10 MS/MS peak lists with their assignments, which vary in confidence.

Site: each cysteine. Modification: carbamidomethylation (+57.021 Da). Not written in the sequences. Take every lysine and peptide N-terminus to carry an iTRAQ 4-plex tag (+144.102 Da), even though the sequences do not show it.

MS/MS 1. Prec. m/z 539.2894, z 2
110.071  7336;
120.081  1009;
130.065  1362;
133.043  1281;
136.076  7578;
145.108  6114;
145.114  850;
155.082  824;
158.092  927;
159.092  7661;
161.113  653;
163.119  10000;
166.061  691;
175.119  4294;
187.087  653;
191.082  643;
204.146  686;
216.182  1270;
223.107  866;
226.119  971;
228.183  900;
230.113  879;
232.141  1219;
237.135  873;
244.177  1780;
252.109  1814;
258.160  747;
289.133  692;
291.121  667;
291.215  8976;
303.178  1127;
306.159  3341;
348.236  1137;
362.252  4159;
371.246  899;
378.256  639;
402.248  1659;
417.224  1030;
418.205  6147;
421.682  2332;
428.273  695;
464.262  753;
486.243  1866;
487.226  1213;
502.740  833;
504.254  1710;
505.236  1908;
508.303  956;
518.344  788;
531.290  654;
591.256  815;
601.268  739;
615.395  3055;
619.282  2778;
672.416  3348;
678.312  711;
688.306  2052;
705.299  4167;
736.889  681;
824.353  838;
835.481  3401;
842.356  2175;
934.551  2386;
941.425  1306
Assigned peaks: -
Call: none found

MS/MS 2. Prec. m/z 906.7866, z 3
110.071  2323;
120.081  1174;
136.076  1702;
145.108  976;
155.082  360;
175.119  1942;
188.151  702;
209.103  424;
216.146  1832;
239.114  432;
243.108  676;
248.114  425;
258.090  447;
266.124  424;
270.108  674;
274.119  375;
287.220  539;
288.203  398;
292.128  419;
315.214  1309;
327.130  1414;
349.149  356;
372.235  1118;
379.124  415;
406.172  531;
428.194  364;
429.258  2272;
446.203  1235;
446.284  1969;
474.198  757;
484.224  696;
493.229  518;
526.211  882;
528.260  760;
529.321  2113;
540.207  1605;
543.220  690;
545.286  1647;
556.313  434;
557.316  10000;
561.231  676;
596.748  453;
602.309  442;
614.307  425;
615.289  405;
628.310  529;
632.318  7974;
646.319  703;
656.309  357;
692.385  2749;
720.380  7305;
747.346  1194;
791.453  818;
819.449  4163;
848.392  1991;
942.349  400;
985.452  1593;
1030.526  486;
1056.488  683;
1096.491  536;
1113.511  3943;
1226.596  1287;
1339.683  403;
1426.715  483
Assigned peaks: -
Call: unknown

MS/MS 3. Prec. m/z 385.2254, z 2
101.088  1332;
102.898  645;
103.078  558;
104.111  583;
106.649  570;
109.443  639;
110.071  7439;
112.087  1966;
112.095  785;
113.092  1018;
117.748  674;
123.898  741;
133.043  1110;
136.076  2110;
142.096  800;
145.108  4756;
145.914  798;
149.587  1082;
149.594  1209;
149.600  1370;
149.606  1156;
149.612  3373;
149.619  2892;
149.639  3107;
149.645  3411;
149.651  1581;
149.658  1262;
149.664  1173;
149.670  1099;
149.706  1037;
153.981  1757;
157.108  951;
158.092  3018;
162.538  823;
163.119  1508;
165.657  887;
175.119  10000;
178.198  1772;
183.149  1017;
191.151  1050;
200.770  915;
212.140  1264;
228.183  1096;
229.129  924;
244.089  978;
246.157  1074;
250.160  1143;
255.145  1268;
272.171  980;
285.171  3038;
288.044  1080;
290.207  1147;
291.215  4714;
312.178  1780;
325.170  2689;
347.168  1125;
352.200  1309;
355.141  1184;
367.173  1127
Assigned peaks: -
Call: unassigned

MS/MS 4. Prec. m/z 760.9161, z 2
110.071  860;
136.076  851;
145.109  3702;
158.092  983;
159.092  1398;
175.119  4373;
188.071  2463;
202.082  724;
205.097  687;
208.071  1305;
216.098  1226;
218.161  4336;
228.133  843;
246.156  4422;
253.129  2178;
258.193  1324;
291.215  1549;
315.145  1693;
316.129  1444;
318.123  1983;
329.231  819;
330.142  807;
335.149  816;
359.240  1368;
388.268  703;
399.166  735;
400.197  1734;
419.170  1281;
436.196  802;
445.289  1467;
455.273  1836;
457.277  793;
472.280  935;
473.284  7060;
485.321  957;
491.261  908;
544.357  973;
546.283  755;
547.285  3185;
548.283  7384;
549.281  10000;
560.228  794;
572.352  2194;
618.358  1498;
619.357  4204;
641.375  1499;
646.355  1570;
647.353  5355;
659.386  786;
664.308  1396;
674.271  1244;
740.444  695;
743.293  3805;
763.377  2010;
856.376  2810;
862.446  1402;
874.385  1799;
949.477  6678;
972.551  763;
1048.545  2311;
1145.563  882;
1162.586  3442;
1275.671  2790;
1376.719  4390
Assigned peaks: -
Call: none found

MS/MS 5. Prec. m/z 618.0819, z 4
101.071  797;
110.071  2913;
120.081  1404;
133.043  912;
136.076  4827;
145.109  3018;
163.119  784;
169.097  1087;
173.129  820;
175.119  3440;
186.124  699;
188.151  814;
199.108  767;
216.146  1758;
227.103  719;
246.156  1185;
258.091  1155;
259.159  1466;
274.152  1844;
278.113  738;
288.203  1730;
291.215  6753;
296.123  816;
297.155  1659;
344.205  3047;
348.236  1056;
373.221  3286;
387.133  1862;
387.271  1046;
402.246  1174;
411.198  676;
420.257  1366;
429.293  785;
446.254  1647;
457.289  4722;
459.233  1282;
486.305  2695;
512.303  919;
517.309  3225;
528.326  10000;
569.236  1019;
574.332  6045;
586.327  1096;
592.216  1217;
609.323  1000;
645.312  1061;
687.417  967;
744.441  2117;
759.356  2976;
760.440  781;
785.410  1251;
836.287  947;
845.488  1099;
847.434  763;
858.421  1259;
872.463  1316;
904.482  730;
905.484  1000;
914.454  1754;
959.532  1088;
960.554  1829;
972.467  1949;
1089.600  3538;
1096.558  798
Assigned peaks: -
Call: unidentified

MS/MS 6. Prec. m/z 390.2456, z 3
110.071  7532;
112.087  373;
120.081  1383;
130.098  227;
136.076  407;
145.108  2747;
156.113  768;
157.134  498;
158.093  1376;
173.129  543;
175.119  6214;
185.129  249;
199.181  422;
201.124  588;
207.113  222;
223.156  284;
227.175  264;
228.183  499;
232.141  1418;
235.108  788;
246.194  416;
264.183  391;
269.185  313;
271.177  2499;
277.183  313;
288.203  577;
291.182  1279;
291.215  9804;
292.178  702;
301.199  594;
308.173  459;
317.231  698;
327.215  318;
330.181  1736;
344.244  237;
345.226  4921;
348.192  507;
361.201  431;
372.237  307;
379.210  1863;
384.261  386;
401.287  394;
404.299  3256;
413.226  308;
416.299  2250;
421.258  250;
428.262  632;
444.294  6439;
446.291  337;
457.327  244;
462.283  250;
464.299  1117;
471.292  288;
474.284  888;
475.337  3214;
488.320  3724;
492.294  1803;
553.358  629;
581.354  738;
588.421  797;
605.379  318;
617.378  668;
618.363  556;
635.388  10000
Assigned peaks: -
Call: no confident match

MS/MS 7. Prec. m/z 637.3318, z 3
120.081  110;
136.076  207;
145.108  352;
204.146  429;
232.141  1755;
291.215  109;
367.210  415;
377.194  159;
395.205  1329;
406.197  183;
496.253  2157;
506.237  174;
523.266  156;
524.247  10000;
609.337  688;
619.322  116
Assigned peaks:
  291.22 y1+
  120.08 immonium F
  145.11 cleaved tag
Call: QCEVVDEAFINGLK
How sure: about even

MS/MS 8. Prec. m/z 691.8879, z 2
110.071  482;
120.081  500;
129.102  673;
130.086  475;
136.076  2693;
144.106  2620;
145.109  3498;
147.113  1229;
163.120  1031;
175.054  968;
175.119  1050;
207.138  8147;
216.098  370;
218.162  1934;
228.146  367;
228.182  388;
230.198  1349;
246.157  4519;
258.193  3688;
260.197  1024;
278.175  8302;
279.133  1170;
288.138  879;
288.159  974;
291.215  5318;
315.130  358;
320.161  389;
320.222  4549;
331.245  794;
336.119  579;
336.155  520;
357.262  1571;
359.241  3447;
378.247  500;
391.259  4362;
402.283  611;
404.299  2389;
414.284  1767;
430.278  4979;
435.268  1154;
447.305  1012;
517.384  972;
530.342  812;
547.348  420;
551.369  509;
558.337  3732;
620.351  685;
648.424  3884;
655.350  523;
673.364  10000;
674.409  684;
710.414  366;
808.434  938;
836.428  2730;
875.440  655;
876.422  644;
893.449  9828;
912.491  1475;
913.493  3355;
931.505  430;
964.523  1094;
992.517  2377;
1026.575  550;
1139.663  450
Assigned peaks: -
Call: unassigned

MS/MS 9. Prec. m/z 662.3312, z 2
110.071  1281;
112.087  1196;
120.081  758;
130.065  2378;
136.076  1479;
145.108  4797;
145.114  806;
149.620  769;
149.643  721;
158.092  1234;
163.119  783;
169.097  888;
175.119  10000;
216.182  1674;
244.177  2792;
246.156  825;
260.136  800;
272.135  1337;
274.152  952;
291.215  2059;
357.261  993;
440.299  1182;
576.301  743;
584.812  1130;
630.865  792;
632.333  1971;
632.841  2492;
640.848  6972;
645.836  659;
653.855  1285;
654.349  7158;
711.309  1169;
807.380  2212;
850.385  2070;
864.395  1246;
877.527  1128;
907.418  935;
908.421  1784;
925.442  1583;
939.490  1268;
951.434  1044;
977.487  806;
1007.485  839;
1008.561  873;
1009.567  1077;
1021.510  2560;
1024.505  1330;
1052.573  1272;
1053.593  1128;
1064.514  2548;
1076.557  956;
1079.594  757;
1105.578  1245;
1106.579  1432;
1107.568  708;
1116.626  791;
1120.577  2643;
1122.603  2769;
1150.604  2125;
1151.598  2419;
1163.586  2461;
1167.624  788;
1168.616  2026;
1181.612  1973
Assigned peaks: -
Call: unassigned

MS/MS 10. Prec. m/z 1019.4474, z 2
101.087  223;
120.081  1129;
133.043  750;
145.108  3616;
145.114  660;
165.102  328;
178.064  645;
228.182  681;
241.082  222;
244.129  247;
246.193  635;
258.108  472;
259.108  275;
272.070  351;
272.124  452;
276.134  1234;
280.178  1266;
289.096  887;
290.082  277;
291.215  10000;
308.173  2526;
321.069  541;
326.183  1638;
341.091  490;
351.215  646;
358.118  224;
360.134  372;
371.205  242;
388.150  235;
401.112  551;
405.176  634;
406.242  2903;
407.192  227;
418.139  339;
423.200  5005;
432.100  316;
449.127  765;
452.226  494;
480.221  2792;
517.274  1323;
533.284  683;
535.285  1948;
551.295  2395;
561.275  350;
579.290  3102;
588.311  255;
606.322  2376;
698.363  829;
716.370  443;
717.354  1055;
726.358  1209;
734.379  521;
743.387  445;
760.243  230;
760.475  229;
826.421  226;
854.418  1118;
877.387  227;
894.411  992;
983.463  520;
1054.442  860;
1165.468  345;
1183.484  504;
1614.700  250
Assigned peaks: -
Call: no peptide assigned

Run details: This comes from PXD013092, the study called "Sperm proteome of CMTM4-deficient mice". Derived from Mus musculus. The sample: material: sperm; itraq mix: Cmtm4 knockout and wild type. Proteolysis: trypsin. What were the spectra measured on? Q Exactive.